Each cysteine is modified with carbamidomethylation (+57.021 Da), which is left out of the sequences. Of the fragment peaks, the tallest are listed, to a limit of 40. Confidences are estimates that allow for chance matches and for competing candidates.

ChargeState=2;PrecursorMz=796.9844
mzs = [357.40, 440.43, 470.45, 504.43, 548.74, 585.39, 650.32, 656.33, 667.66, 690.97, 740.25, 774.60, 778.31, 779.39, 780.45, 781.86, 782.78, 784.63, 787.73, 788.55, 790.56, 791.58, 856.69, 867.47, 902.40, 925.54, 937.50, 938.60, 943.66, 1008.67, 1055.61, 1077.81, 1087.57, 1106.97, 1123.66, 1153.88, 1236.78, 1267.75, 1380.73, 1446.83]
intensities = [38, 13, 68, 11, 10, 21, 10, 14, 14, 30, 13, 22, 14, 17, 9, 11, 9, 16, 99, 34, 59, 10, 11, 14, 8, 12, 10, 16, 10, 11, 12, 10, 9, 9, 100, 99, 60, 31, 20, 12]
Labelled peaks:
y3: 357.40
b4: 440.43
y4: 470.45
y5: 585.39
b6: 650.32
y6: 656.33
y13 2+: 690.97
p-H2O 2+: 787.73
y8: 856.69
y9-H2O: 925.54
b9: 937.50
y9: 943.66
b10: 1008.67
b11: 1123.66
y11: 1153.88
b12: 1236.78
y12: 1267.75
y13: 1380.73
b14: 1446.83
Best hit: IVLNPLSSLADLPLK
Match confidence: medium, 75%
Runners-up: IVLNPISSLADLPLK, very low, 20%
These differ only by I and L, which have the same mass.
Observed mass: 1591.954 Da

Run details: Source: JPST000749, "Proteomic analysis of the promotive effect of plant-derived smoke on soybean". Recorded for this sample: organism: Glycine max (soybean). Digested with trypsin. The measurements were made on LTQ Orbitrap. MS2 resolution: low (0.5 m/z tolerance).